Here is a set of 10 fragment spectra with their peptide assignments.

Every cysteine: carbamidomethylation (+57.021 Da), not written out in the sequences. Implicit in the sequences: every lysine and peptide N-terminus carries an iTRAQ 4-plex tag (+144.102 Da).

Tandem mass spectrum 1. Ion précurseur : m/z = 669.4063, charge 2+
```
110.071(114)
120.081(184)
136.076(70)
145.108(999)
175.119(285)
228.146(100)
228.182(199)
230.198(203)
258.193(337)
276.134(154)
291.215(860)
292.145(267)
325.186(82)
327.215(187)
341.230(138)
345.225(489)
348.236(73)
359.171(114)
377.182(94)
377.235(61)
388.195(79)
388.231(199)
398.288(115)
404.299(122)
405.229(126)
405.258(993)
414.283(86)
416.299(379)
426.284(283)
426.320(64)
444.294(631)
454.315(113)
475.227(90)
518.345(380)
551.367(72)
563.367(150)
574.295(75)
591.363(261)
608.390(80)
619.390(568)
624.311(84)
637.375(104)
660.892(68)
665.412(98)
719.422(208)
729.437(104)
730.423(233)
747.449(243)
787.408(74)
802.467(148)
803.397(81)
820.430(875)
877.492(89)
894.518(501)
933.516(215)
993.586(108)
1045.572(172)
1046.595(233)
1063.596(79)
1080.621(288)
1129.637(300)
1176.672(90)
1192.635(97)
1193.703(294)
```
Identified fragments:
120.081 immonium F
145.108 intact tag
230.198 a1
258.193 b1
276.134 int FQ
291.215 y1
327.215 b2-H2O
345.225 b2
359.171 int FQT-H2O
377.182 int FQT
388.231 y2-NH3
405.258 y2
416.299 a3
426.284 b3-H2O
444.294 b3
518.345 y3
563.367 a4
591.363 b4
619.390 y4
660.892 parent-NH3++
719.422 b5
729.437 y5-H2O
730.423 y5-NH3
747.449 y5
877.492 y6-NH3
894.518 y6
993.586 y7
1063.596 y8-NH3
1080.621 y8
Top hit: LSVFQTINK (very strong, 99%)
Modified residues: only the fixed ones; Observed mass: 1336.798 Da

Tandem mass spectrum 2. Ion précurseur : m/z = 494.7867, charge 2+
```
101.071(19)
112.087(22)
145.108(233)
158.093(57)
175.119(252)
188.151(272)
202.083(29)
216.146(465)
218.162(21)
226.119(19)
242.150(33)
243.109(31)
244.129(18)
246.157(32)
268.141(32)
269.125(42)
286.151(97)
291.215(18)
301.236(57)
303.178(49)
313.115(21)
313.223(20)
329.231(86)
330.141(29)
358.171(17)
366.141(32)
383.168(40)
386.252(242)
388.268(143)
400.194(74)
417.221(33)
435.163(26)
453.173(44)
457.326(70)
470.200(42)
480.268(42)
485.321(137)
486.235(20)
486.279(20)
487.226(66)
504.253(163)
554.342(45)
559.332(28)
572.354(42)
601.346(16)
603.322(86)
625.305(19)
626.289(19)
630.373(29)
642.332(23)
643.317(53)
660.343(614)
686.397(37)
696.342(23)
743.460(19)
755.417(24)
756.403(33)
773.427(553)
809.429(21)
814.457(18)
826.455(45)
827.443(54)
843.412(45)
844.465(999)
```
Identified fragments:
101.071 immonium Q
112.087 immonium R-NH3
145.108 intact tag
158.093 y1-NH3
175.119 y1
188.151 a1
202.083 int SN
216.146 b1
226.119 int GVS-H2O
243.109 int NQ
244.129 int GVS
286.151 y2-NH3
301.236 a2
303.178 y2
329.231 b2
330.141 int SNQ
358.171 int GVSN
386.252 b3
400.194 y3-NH3
417.221 y3
457.326 a4
485.321 b4
486.279 parent-NH3++
487.226 y4-NH3
504.253 y4
554.342 b5-H2O
572.354 b5
603.322 y5
642.332 y6-H2O
643.317 y6-NH3
660.343 y6
686.397 b6
755.417 y7-H2O
756.403 y7-NH3
773.427 y7
814.457 b7
Top hit: AIGVSNQR (very strong, 99%)
Modified residues: only the fixed ones; Observed mass: 987.559 Da

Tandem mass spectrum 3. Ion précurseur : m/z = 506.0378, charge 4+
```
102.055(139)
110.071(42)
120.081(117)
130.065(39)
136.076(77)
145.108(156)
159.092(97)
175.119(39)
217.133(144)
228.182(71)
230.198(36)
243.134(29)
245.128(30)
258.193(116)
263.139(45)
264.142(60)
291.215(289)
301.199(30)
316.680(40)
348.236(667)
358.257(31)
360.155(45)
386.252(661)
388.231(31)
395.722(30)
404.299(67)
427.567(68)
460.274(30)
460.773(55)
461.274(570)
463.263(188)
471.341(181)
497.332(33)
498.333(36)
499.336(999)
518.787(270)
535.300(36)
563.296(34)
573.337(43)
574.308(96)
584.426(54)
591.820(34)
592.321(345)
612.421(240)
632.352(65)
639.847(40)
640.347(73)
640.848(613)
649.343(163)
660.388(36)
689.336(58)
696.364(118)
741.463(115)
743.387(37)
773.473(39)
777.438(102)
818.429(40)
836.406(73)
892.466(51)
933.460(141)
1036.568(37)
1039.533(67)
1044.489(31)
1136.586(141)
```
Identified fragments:
102.055 immonium E
120.081 immonium F
145.108 intact tag
159.092 immonium W
217.133 int PF-CO
230.198 a1
243.134 int LE
245.128 int PF
258.193 b1
291.215 y1
348.236 y2
358.257 a2
360.155 int PFD
386.252 b2
388.231 int DK
427.567 y8+++
461.274 y5++
463.263 y3
471.341 a3
499.336 b3
518.787 y6++
535.300 int FDK
574.308 int DKW
584.426 a4
592.321 y7++
612.421 b4
632.352 int PFDK
640.848 y8++
649.343 y4
689.336 int DKWD
696.364 y9-H2O++
741.463 b5
818.429 int PFDKW
933.460 int PFDKWD
1036.568 y6
Top hit: LQLLEPFDKWDGK (strong, 90%)
Modified residues: only the fixed ones; Observed mass: 2020.122 Da

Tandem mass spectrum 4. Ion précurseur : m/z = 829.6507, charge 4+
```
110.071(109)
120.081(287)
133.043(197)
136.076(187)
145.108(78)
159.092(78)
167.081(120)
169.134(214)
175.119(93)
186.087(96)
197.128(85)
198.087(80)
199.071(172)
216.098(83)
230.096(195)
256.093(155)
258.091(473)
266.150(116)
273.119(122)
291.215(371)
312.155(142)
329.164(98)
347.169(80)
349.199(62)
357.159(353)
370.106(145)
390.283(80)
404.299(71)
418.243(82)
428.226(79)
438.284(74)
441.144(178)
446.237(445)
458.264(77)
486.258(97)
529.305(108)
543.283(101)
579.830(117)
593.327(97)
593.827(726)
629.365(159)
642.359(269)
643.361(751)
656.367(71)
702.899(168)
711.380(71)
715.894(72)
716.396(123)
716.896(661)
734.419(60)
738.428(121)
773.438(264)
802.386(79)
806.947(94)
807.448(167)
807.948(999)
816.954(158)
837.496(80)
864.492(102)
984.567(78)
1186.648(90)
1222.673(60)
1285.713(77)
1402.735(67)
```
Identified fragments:
110.071 immonium H
120.081 immonium F
133.043 immonium C(cam)
136.076 immonium Y
145.108 intact tag
198.087 int ASG-H2O
216.098 int ASG
291.215 y1
312.155 int PVD
347.169 b2
357.159 int PVC
390.283 y2
418.243 a3
428.226 b3-H2O
446.237 b3
642.359 b5
716.896 y11-H2O++
738.428 y5
802.386 b6
837.496 y6
984.567 y7
1222.673 y9
Top hit: DSVPVCPVDASGCFTEEVTHFVGQYVK (strong, 90%)
Modified residues: only the fixed ones; Observed mass: 3314.574 Da

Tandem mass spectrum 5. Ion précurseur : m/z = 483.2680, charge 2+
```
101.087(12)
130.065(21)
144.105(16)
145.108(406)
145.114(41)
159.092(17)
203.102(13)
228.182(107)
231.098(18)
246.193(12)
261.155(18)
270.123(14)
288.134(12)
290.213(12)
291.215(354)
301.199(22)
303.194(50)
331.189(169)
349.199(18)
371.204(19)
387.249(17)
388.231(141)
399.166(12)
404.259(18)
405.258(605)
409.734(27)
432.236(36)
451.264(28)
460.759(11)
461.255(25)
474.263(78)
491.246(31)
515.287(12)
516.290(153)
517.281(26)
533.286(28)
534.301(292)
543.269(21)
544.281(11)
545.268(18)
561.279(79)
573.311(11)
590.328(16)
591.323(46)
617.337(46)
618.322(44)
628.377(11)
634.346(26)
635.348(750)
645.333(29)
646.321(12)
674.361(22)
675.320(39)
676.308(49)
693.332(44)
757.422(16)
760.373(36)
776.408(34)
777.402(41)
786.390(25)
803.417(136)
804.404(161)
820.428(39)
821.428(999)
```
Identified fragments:
145.108 intact tag
371.204 y4-NH3
388.231 y4
432.236 b3-H2O
474.263 parent-H2O++
516.290 y5
561.279 b4-NH3
573.311 y6
674.361 y7
675.320 b6-NH3
Top hit: FTGQGGVR (strong, 90%)
Modified residues: only the fixed ones; Observed mass: 964.521 Da

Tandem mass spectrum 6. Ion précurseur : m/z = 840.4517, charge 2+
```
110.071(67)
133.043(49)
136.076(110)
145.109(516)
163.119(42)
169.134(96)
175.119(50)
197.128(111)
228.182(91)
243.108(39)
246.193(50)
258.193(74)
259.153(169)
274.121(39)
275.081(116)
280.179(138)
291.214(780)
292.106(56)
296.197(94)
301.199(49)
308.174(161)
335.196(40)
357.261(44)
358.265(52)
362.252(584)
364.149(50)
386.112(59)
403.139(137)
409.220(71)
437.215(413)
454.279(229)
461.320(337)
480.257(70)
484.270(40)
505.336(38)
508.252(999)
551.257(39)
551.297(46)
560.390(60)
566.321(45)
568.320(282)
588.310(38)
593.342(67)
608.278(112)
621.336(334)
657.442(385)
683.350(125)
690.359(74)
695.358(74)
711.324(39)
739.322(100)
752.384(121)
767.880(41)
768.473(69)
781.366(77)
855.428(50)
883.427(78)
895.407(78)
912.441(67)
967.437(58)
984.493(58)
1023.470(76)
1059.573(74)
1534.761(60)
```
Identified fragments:
133.043 immonium C(cam)
136.076 immonium Y
145.109 intact tag
169.134 int PV-CO
197.128 int PV
243.108 int NQ
274.121 int IC
275.081 int CN
280.179 a1
291.214 y1
296.197 int PVV
308.174 b1
362.252 y2
403.139 int CNQ
409.220 a2
437.215 b2
461.320 y3
480.257 a3
508.252 b3
560.390 y4
593.342 a4
621.336 b4
657.442 y5
768.473 y6-NH3
781.366 b5
895.407 b6
1023.470 b7
1059.573 y8
Top hit: YEAICNQPVVAK (very strong, 99%)
Modified residues: only the fixed ones; Observed mass: 1678.889 Da

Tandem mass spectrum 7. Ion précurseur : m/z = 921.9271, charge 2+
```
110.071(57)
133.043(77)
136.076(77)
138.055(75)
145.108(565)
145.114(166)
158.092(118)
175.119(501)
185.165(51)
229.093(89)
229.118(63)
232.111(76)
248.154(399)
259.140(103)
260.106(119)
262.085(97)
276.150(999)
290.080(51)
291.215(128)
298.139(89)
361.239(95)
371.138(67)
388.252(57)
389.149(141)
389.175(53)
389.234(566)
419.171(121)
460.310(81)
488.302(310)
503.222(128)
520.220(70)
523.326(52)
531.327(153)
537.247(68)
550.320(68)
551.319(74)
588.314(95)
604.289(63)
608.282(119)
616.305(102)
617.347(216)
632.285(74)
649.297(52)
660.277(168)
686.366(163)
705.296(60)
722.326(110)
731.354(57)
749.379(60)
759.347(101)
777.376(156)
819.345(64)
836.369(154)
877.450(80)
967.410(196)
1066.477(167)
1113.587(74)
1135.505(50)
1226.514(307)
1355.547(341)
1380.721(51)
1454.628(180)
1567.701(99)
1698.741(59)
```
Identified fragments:
133.043 immonium C(cam)
145.108 intact tag
158.092 y1-NH3
175.119 y1
229.093 int NN
229.118 int VE
232.111 int CV-CO
248.154 a1
259.140 y2-NH3
260.106 int CV
262.085 int TC
276.150 b1
290.080 int EC
361.239 a2
371.138 int VEC-H2O
389.149 int VEC
389.234 b2
419.171 y3-NH3
460.310 a3
488.302 b3
520.220 y4-NH3
537.247 y4
608.282 y5
617.347 b4
705.296 y6-NH3
722.326 y6
749.379 a5
777.376 b5
819.345 y7-NH3
836.369 y7
967.410 y8
1066.477 y9
1226.514 y10
1355.547 y11
1454.628 y12
1567.701 b12
Top hit: MIVECVMNNATCTR (very strong, 99%)
Modified residues: only the fixed ones; Observed mass: 1841.840 Da

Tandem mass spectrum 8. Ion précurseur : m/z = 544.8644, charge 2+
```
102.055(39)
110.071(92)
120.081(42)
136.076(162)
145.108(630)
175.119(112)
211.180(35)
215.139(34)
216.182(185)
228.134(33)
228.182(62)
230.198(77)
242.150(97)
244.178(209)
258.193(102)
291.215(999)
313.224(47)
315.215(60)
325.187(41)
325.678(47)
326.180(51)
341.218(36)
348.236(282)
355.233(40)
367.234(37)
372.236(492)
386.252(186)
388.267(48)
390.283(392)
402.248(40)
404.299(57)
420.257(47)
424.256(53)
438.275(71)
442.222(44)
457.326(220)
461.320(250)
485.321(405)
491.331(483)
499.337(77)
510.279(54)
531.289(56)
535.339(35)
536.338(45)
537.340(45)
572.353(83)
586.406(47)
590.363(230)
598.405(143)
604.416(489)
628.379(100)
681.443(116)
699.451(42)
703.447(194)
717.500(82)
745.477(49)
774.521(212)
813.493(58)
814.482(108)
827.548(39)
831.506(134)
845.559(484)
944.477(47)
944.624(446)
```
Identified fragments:
145.108 intact tag
215.139 int LT
216.182 a1
242.150 int AGI
244.178 b1
291.215 y1
315.215 b2
355.233 int AGIL
372.236 b3
390.283 y2
457.326 a4
485.321 b4
491.331 y3
586.406 y4-H2O
598.405 b5
604.416 y4
681.443 b6-H2O
699.451 b6
717.500 y5
774.521 y6
827.548 y7-H2O
845.559 y7
Top hit: VAGILTVK (very strong, 99%)
Modified residues: only the fixed ones; Observed mass: 1087.714 Da

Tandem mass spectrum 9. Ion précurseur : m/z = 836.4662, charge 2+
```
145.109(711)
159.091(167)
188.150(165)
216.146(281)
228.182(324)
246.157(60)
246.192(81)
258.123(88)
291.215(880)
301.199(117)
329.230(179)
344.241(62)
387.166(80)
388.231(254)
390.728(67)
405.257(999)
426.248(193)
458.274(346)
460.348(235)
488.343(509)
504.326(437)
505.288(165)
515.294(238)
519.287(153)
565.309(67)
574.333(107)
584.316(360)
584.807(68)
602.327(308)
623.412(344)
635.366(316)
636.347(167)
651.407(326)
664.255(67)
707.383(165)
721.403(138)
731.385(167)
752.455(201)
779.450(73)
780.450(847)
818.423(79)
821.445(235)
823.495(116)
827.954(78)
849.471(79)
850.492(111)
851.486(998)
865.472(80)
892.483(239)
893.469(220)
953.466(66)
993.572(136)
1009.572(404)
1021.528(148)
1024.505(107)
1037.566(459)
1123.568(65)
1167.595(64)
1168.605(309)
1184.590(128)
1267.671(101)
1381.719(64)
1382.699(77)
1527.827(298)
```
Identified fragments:
145.109 intact tag
159.091 immonium W
188.150 a1
216.146 b1
258.123 int AW
291.215 y1
387.166 int EAW
388.231 y2-NH3
405.257 y2
426.248 b5++
460.348 a2
488.343 b2
504.326 y3
519.287 b6++
565.309 int KYE
584.807 b7++
623.412 a3
635.366 y4
636.347 int KYEA
651.407 b3
752.455 a4
780.450 b4
821.445 y5
823.495 a5
827.954 parent-NH3++
851.486 b5
892.483 y6
1009.572 a6
1021.528 y7
1037.566 b6
1168.605 b7
1184.590 y8
1267.671 b8
1381.719 b9
Top hit: AKYEAWMVNK (very strong, 99%)
Modified residues: only the fixed ones; Observed mass: 1670.918 Da

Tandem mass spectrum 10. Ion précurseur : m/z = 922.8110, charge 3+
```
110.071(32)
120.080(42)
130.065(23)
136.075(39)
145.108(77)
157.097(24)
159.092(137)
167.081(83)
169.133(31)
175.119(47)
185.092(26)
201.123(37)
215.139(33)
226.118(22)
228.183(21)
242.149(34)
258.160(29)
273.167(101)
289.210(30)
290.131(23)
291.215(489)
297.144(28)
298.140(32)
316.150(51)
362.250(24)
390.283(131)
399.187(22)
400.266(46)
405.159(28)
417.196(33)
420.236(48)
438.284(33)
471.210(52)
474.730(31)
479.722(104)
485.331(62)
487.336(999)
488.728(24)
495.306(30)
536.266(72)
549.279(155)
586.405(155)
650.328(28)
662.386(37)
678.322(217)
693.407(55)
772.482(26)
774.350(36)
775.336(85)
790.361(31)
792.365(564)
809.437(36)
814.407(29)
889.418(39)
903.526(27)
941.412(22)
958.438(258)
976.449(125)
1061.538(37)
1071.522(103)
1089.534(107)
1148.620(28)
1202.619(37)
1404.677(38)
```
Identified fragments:
120.080 immonium F
145.108 intact tag
157.097 int PS-CO
159.092 immonium W
167.081 int PS-H2O
185.092 int PS
201.123 int SI
215.139 int LT
273.167 b1
291.215 y1
298.140 int ISD-H2O
316.150 int ISD
390.283 y2
405.159 int SMW
417.196 int MWV
420.236 b2
487.336 y3
549.279 b3
586.405 y4
650.328 a4
678.322 b4
772.482 y5
774.350 b5-H2O
775.336 b5-NH3
792.365 b5
889.418 b6
903.526 y6
958.438 b7-H2O
976.449 b7
1061.538 a8
1071.522 b8-H2O
1089.534 b8
1148.620 y9
1202.619 b9
1404.677 b11
Top hit: QFEENPSIISDLTGTSMWVPVK (very strong, 99%)
Modified residues: only the fixed ones; Observed mass: 2765.411 Da

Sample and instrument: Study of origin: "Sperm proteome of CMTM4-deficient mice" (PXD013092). The biological source of the sample is Mus musculus. Recorded for this sample: material: sperm; itraq mix: Cmtm4 knockout and wild type. Protease used: trypsin. Spectra were acquired on Q Exactive.